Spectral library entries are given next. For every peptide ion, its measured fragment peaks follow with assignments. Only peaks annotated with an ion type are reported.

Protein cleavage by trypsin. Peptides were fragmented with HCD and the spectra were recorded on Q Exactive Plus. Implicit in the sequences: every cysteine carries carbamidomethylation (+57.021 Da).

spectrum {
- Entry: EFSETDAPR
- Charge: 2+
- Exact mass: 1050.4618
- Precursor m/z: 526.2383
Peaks
775.35 <100> y7
559.28 <99> y5
249.12 <97> a2
343.21 <96> y3
120.08 <63> immonium F
458.23 <48> y4
272.17 <46> y2
102.05 <40> a1
175.12 <40> y1
217.08 <36> internal-SE
688.32 <31> y6
199.07 <24> internal-SE-H2O
255.14 <24> y2-NH3
259.11 <24> b2-H2O
84.04 <22> immonium E-H2O
346.14 <21> b3-H2O
189.09 <18> internal-SE-CO
670.31 <16> y6-H2O
379.17 <15> y7-H2O(2+)
74.06 <11> immonium T
757.34 <11> y7-H2O
277.12 <10> b2
169.10 <7> internal-AP
235.11 <7> internal-FS
}
Confidence: very high